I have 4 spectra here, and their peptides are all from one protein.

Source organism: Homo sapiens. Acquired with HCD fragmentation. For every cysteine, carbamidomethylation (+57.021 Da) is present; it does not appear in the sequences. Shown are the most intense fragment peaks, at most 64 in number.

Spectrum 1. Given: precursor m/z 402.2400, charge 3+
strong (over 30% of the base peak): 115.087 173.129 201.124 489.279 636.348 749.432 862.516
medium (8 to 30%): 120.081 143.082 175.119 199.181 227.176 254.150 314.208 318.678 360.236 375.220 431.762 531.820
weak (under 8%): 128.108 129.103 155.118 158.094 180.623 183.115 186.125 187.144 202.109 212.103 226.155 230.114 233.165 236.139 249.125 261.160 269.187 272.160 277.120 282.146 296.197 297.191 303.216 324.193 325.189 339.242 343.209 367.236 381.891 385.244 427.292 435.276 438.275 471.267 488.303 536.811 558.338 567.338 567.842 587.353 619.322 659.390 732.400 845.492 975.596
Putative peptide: AASILLFEGKR (0.99)
Identified fragments: 115.087 (a2); 120.081 (imm F); 143.082 (b2); 158.094 (y1-NH3); 173.129 (internal-SI-CO); 175.119 (y1); 180.623 (y3++); 183.115 (internal-SI-H2O); 186.125 (internal-GK); 199.181 (internal-IL-CO); 201.124 (internal-SI); 212.103 (b3-H2O); 227.176 (internal-IL); 230.114 (b3); 233.165 (internal-LF-CO); 236.139 (y4-H2O++); 249.125 (internal-FE-CO); 254.150 (internal-ASI-H2O); 261.160 (internal-LF); 272.160 (internal-ASI); 277.120 (internal-FE); 296.197 (internal-SIL-H2O); 303.216 (y2); 314.208 (internal-SIL); 318.678 (y5++); 325.189 (b4-H2O); 343.209 (y3-NH3); 360.236 (y3); 375.220 (y6++); 385.244 (internal-ASIL); 427.292 (internal-SILL); 431.762 (y7++); 438.275 (b5-H2O); 471.267 (y4-H2O); 488.303 (y8++); 489.279 (y4); 531.820 (y9++); 558.338 (y10-H2O++); 567.338 (y10++); 567.842 (y10++ M+1); 619.322 (y5-NH3); 636.348 (y5); 732.400 (y6-NH3); 749.432 (y6); 862.516 (y7); 975.596 (y8)

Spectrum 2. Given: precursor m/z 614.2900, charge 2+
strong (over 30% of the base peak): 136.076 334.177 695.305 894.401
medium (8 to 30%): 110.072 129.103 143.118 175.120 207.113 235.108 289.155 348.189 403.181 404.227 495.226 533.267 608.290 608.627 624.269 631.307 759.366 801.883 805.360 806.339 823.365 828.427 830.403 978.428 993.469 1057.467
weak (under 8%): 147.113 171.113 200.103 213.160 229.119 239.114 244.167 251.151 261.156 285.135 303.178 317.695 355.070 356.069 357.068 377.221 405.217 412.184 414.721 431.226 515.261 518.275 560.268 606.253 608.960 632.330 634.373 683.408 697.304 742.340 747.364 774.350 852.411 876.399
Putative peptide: GLYAQAEM(+15.99)SNK (0.99)
Identified fragments: 129.103 (y1-H2O); 136.076 (imm Y); 143.118 (a2); 147.113 (y1); 171.113 (b2); 200.103 (internal-AQ); 207.113 (internal-YA-CO); 235.108 (internal-YA); 261.156 (y2); 334.177 (b3); 348.189 (y3); 377.221 (a4); 403.181 (y7-H2O++); 405.217 (b4); 412.184 (y7++); 431.226 (y4-CH4SO); 495.226 (y4); 515.261 (b5-H2O); 560.268 (y5-CH4SO); 606.253 (y5-H2O); 624.269 (y5); 631.307 (y6-CH4SO); 695.305 (y6); 759.366 (y7-CH4SO); 805.360 (y7-H2O); 806.339 (y7-NH3); 823.365 (y7); 830.403 (y8-CH4SO); 894.401 (y8); 993.469 (y9-CH4SO); 1057.467 (y9)

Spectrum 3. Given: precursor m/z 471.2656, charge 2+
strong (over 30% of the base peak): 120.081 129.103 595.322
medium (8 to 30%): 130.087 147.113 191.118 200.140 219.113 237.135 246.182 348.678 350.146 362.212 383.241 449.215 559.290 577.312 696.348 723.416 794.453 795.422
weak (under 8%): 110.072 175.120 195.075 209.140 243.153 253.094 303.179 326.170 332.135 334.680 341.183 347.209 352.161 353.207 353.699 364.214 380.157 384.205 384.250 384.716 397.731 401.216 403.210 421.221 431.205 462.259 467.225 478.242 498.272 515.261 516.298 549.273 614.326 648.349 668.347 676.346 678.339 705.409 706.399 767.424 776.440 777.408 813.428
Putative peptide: FAKPDHVK (0.99)
Identified fragments: 110.072 (imm H); 120.081 (imm F); 129.103 (y1-H2O); 130.087 (y1-NH3); 147.113 (y1); 191.118 (a2); 200.140 (internal-AK); 209.140 (internal-HV-CO); 219.113 (b2); 237.135 (internal-HV); 246.182 (y2); 253.094 (internal-DH); 341.183 (internal-KPD); 347.209 (b3); 348.678 (b6++); 350.146 (internal-PDH); 352.161 (internal-DHV); 353.207 (y6-H2O++); 353.699 (y6-NH3++); 362.212 (y6++); 383.241 (y3); 397.731 (y7++); 449.215 (internal-PDHV); 462.259 (p-H2O++); 478.242 (internal-KPDH); 498.272 (y4); 559.290 (b5); 577.312 (y5-H2O); 595.322 (y5); 678.339 (b6-H2O); 696.348 (b6); 705.409 (y6-H2O); 723.416 (y6); 767.424 (a7); 776.440 (y7-H2O); 777.408 (b7-H2O); 794.453 (y7); 795.422 (b7)

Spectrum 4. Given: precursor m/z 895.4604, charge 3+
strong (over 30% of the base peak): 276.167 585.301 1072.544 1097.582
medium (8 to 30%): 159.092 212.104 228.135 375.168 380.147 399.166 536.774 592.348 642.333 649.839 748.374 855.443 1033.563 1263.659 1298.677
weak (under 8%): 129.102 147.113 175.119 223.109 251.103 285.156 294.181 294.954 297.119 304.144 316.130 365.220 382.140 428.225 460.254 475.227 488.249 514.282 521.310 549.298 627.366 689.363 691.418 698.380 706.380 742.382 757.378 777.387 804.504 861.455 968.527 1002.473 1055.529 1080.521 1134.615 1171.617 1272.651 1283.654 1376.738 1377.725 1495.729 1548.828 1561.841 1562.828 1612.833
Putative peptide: RM(+15.99)PIINNLEWETVPNYLPPDTR (0.99)
Identified fragments: 159.092 (imm W); 175.119 (y1); 212.104 (internal-PN); 228.135 (internal-IN); 276.167 (y2); 304.144 (b2); 316.130 (internal-EW); 375.168 (internal-PNY); 428.225 (b7++); 488.249 (y4); 514.282 (b4); 536.774 (y9++); 549.298 (b9++); 585.301 (y5); 627.366 (b5); 642.333 (b10++); 698.380 (y6); 748.374 (b12-H2O++); 757.378 (b12++); 855.443 (b7); 861.455 (y7); 968.527 (b8); 1055.529 (y9-NH3); 1072.544 (y9); 1097.582 (b9); 1171.617 (y10); 1272.651 (y11); 1283.654 (b10); 1495.729 (b12-H2O); 1548.828 (b13-CH4SO); 1612.833 (b13)

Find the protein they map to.
rRNA methyltransferase 3, mitochondrial (MRM3, Q9HC36).

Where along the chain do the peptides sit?
FAKPDHVK (189-196), RMPIINNLEWETVPNYLPPDTR (262-283), GLYAQAEMSNK (291-301), AASILLFEGKR (394-404).

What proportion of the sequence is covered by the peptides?
Out of 420 residues, 52; that is 12%.